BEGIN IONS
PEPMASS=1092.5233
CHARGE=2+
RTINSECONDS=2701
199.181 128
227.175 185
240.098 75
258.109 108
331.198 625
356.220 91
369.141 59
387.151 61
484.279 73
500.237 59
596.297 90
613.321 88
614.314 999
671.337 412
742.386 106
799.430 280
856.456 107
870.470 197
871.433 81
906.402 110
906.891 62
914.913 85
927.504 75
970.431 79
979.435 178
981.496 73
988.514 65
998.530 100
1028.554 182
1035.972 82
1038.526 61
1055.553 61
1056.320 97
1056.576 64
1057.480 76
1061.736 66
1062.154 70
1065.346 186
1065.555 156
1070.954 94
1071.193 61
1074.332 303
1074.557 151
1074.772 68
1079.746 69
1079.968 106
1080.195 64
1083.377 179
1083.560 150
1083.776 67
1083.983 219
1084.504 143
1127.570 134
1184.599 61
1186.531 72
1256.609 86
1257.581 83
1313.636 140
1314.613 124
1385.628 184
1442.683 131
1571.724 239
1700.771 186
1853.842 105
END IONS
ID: ILEQEEEE(cam)EQAGKPGEPSK - 40% or ILEQEEE(cam)EEQAGKPGEPSK - 15% or ILEQEEEEEQAGKPGE(cam)PSK - 10% or ILEQEEEEE(cam)QAGKPGEPSK - 5%
Peaks accounted for, assuming the first: 199.181 a2, 227.175 b2, 240.098 internal EQ-H2O, 258.109 internal EQ, 331.198 y3, 356.220 b3, 369.141 internal EQE-H2O, 387.151 internal EQE, 484.279 b4, 500.237 y5-NH3, 596.297 b5-NH3, 613.321 b5, 614.314 y6, 799.430 y8, 870.470 y9, 906.402 y16-NH3²⁺, 914.913 y16²⁺, 970.431 y17-H2O²⁺, 979.435 y17²⁺, 981.496 y10-NH3, 998.530 y10, 1035.972 y18²⁺, 1057.480 b8, 1127.570 y11, 1186.531 b9, 1313.636 y12, 1385.628 b11, 1442.683 y13, 1571.724 y14, 1700.771 y15, 1853.842 b16

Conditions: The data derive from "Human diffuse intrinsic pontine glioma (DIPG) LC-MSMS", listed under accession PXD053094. The sample derives from Homo sapiens. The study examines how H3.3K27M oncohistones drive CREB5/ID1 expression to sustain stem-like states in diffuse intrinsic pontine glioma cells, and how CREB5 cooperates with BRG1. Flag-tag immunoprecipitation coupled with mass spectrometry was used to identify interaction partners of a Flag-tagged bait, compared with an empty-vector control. The sample: material: anti-Flag immunoprecipitate from whole-cell lysate; extract: Flag affinity pull-down, SDS-PAGE gel bands. Digest: trypsin. Run on Q Exactive HF, fragmented with HCD.